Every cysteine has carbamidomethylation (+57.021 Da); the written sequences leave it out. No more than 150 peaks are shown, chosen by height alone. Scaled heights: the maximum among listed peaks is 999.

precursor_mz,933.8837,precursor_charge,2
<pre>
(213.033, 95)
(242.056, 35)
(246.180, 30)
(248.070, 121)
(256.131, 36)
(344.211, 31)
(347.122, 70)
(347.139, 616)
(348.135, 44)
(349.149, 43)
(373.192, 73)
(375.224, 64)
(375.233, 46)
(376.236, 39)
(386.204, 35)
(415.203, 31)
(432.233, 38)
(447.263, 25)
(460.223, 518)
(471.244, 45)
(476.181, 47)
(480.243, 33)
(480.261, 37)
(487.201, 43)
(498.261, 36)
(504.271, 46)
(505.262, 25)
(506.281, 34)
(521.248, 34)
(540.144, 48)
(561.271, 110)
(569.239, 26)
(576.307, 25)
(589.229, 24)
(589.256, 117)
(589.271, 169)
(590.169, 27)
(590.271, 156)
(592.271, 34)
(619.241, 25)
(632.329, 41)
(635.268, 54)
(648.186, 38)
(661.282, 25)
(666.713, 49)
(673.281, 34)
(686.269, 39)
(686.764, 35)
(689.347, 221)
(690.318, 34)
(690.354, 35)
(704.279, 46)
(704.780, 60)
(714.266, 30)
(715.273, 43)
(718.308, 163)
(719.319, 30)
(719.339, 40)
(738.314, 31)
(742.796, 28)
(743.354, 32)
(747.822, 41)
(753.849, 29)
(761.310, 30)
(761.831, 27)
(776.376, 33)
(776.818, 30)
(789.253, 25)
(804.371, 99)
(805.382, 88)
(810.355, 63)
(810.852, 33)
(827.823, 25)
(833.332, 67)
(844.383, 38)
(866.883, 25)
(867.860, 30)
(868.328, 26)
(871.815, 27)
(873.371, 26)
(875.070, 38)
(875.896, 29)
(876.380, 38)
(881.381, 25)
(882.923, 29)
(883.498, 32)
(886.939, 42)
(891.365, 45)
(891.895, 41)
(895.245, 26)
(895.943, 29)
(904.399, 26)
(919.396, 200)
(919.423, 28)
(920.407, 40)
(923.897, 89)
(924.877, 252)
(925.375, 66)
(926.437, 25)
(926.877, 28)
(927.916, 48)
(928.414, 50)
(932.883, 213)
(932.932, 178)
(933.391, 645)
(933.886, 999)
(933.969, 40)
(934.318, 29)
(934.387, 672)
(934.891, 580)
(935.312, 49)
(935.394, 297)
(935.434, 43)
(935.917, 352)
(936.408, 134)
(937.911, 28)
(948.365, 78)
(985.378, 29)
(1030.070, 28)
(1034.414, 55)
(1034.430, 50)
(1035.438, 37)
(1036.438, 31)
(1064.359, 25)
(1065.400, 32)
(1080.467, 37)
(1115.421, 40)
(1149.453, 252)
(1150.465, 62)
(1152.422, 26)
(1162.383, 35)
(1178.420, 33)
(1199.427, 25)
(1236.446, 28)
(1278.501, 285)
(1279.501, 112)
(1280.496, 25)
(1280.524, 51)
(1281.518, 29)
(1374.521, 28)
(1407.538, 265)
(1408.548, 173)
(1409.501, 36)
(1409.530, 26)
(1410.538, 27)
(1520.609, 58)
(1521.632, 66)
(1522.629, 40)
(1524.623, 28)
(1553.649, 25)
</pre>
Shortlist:
1. SCVIEEDDDDGGAEEVK: very strong, 99%
Precursor mass error: +3.0 ppm | Bond coverage: 13 of 16 | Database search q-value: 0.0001 | Residues whose order the peaks leave open: S1-C2, G12-A13, V16-K17
Marked peaks: 246.180 is y2; 248.070 is b2; 347.139 is b3; 373.192 is internal CVI; 375.224 is y3; 460.223 is b4; 471.244 is internal VIEE; 487.201 is internal IEED; 504.271 is y4; 561.271 is a5; 589.271 is b5; 632.329 is y6; 689.347 is y7; 690.318 is a6; 690.354 is y7 iso1; 704.279 is y13++; 704.780 is y13++ iso1; 718.308 is b6; 804.371 is y8; 810.355 is y15++; 810.852 is y15++ iso1; 833.332 is b7; 919.396 is y9; 920.407 is y9 iso1; 924.877 is parent-H2O++; 925.375 is parent-H2O++ iso1; 933.886 is parent++; 934.387 is parent++ iso1; 934.891 is parent++ iso2; 935.394 is parent++ iso3; 948.365 is b8; 1034.430 is y10; 1035.438 is y10 iso1; 1036.438 is y10 iso2; 1149.453 is y11; 1150.465 is y11 iso1; 1178.420 is b10; 1278.501 is y12; 1279.501 is y12 iso1; 1280.496 is y12 iso2; 1407.538 is y13; 1408.548 is y13 iso1; 1520.609 is y14

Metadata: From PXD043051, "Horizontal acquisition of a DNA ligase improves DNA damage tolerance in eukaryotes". Material from Adineta vaga was analysed. Enzyme used for proteolysis: trypsin. The experiment used timsTOF Pro as its mass spectrometer.